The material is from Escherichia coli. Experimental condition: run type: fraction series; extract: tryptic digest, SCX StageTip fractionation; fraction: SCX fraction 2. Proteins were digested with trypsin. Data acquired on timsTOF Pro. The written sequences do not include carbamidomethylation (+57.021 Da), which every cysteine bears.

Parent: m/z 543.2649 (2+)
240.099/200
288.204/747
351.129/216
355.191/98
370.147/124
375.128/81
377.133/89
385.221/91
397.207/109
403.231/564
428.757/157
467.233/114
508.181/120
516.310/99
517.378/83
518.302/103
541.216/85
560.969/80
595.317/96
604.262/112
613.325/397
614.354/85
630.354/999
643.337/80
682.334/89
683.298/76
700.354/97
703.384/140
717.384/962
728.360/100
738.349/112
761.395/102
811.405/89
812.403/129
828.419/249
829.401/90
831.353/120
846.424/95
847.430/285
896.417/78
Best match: TDLHTDVER
P(correct): 85%
Molecular formula: C44H72N14O18 | Precursor mass error: +0.3 ppm | Backbone bonds with an ion: 2 of 8 | Protein match: Tyrosine recombinase XerC (xerC, Q8X4T6) | Neutral mass: 1084.515 Da
Peak annotations: y3-H2O (385.221) | y3 (403.231) | b4 (467.233) | b6 (683.298) | y6-H2O (738.349)